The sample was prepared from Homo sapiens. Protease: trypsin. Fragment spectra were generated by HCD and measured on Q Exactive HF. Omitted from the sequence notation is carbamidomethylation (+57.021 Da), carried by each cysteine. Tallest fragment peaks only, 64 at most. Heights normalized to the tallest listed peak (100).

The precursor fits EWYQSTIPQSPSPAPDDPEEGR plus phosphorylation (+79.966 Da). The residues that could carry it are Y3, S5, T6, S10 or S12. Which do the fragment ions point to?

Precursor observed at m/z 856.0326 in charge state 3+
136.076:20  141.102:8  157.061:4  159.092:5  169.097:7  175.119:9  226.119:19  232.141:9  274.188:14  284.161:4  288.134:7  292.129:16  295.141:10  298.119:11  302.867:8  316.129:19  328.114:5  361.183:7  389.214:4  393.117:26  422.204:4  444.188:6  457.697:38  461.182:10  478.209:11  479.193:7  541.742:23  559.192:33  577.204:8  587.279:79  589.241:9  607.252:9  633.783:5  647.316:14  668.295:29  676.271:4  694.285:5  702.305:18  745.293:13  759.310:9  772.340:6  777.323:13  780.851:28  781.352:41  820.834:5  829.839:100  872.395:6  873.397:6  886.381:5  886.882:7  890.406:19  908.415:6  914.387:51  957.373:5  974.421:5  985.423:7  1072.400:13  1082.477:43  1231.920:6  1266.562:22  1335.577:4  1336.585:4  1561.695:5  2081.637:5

There is a fit between y12^2+ at 633.783 and y12 at 1266.562 and S10, and none between y12^2+ at 633.783 and y12 at 1266.562 and S12. The observation of y15^2+ at 829.839, y16^2+ at 886.381 and b7 at 908.415 is consistent with S10 and inconsistent with T6. S10 fits y15^2+ at 829.839, y16^2+ at 886.381 and b7 at 908.415; the alternative, S5, fails to. Modification site S10, peptide EWYQSTIPQS[Phospho]PSPAPDDPEEGR.

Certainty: confident, 99%
Fragment matches: 175.119 y1 +R; 232.141 y2 +G; 361.183 y3 +E; 587.279 y5 +PE; 702.305 y6 +D; 914.387 y8 +PD; 457.697 y8^2+; 985.423 y9 +A; 1082.477 y10 +P; 541.742 y10^2+; 1266.562 y12 +PS; 633.783 y12^2+; 829.839 y15^2+ +PQS[Phospho]; 886.381 y16^2+ +I; 316.129 b2 +EW; 479.193 b3 +Y; 607.252 b4 +Q; 694.285 b5 +S; 908.415 b7 +TI; 1335.577 y13-H3PO4; 668.295 y13-H3PO4^2+; 780.851 y15-H3PO4^2+; 820.834 y15-H2O^2+; 298.119 b2-H2O; 461.182 b3-H2O; 589.241 b4-H2O; 676.271 b5-H2O; 777.323 b6-H2O; 890.406 b7-H2O; 288.134 a2; 141.102 internal PA-CO; 169.097 internal PA; 226.119 internal PQ; 292.129 internal YQ; 328.114 internal PDD; 393.117 internal PQS[Phospho]; 478.209 internal WYQ; 577.204 internal PQS[Phospho]PS; 136.076 imm(Y); 159.092 imm(W); 781.352 y15-H3PO4^2+ isotope; 886.882 y16^2+ isotope; 1336.585 y13-H3PO4 isotope